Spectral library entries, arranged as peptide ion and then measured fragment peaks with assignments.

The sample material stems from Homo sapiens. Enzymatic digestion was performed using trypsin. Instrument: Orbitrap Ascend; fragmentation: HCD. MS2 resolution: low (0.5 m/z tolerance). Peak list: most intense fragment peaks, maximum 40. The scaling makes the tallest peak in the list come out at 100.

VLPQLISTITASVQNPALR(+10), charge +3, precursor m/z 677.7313
  '159.1','12'
  '185.1','47' = y1
  '212.3','12'
  '213.1','16' = b2
  '226.1','26'
  '242.1','20'
  '308.2','21'
  '325.1','13'
  '339.2','41'
  '385.2','15'
  '400.5','13'
  '418.7','18'
  '427.7','24'
  '440.2','13'
  '448.2','13' = y4-H2O or y8²⁺
  '452.2','41'
  '454.2','20'
  '466.3','47' = y4
  '514.4','14'
  '516.3','13'
  '533.4','12'
  '563.6','13'
  '580.4','57' = y5
  '604.3','19'
  '622.3','19'
  '640.4','21'
  '664.5','18' = b6
  '691.5','18'
  '707.4','13'
  '708.5','96' = y6
  '735.5','17'
  '753.5','12'
  '807.5','33' = y7
  '818.6','16'
  '852.8','12'
  '853.8','100'
  '894.6','63' = y8
  '965.6','40' = y9 or b9
  '994.6','13'
  '1066.6','35' = y10
Est. probability: 99%

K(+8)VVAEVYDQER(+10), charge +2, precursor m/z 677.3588
  '137.1','71'
  '179.0','25'
  '185.1','41' = y1
  '212.2','43'
  '213.0','27'
  '216.0','55'
  '244.1','36'
  '245.1','37'
  '273.1','44'
  '292.1','47'
  '311.2','63'
  '339.2','50'
  '358.2','32'
  '367.2','86'
  '375.2','42'
  '376.3','34'
  '386.1','57'
  '404.1','25'
  '430.0','26'
  '433.2','25'
  '438.2','52'
  '442.3','39' = y3
  '466.2','34'
  '471.2','28'
  '482.3','24'
  '499.3','24'
  '523.3','27'
  '531.6','32'
  '564.3','25'
  '606.3','45'
  '615.2','51'
  '632.4','33'
  '641.3','28'
  '659.4','100'
  '660.4','52'
  '668.7','39' = parent-H2O²⁺
  '819.4','33' = y6
  '1019.4','45' = y8
  '1118.5','97' = y9
  '1217.8','31' = y10
Est. probability: 99%

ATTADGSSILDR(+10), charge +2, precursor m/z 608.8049
  '129.1','7'
  '145.0','24' = a2
  '155.1','15' = b2-H2O
  '173.0','21' = b2
  '185.1','24' = y1
  '201.1','8'
  '211.1','7'
  '228.1','35'
  '238.1','14'
  '256.1','27' = b3-H2O
  '268.2','12'
  '270.1','7'
  '288.1','10'
  '327.1','8' = b4-H2O
  '341.2','33'
  '342.1','8'
  '381.3','10'
  '413.2','11' = y3
  '442.2','6' = b5-H2O
  '495.3','7'
  '513.6','14'
  '526.3','9' = y4
  '555.3','12'
  '590.9','10'
  '599.7','10' = parent-H2O²⁺
  '600.5','7'
  '613.4','26' = y5
  '656.4','14'
  '657.4','17'
  '700.4','19' = y6
  '757.5','90' = y7
  '785.4','11'
  '786.5','18' = b9-H2O
  '854.5','9' = y8-H2O
  '871.9','6'
  '872.5','100' = y8
  '943.5','57' = y9
  '947.5','6'
  '1016.6','14'
  '1044.6','43' = y10
Est. probability: 99%

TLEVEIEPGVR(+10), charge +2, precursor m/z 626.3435
  '136.1','10'
  '183.1','7'
  '185.1','7' = y1
  '187.1','100' = a2
  '197.0','7' = b2-H2O
  '201.1','11'
  '215.1','47' = b2
  '219.0','30'
  '220.0','8'
  '229.1','8'
  '233.1','18'
  '261.1','7'
  '267.1','14'
  '340.1','7'
  '344.1','31' = b3
  '420.2','11' = y4-H2O
  '438.2','86' = y4
  '443.3','10' = b4
  '451.1','7'
  '527.3','7'
  '567.3','27' = y5
  '610.4','10'
  '611.3','10'
  '680.4','57' = y6
  '726.3','10'
  '738.5','7'
  '758.4','7'
  '791.4','7' = y7-H2O
  '809.5','96' = y7
  '885.5','17'
  '886.6','57'
  '887.6','7'
  '908.5','76' = y8
  '955.6','16'
  '956.5','21'
  '957.4','34'
  '1019.6','7' = y9-H2O
  '1033.6','16'
  '1037.6','87' = y9
  '1088.5','8'
Est. probability: 99%